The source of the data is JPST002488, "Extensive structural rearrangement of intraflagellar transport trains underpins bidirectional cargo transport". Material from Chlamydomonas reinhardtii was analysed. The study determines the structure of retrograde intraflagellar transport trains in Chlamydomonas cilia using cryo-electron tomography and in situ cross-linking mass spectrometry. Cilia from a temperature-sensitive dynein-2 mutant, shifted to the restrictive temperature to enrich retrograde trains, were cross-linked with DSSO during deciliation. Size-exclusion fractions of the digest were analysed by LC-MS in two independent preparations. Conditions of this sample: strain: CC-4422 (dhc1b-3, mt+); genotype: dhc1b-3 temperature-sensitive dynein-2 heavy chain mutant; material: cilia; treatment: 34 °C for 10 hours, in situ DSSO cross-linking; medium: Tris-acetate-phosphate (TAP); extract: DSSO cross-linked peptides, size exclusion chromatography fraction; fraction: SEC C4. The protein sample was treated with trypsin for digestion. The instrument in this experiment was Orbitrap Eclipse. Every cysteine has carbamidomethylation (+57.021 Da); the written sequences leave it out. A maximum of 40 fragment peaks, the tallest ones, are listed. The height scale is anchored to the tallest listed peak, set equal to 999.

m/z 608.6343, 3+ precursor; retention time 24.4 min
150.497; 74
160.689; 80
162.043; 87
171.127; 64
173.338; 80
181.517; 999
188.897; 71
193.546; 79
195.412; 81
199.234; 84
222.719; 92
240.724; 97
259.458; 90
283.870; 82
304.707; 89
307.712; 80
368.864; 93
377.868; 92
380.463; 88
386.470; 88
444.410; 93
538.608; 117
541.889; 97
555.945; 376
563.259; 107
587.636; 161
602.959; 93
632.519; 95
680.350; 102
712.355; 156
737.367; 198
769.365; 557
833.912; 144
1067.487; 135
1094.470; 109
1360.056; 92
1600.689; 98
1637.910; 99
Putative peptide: SAKDVEKEQEAMLM[Oxidation]AK
Conf.: 0.40
Other contenders: SAKDVEKEQEAM[Oxidation]LMAK 0.15
What each peak is for the leading candidate:
555.945,y14^3+
602.959,prec-NH3^3+
680.350,y6
737.367,y13-CH4SO^2+
769.365,y13^2+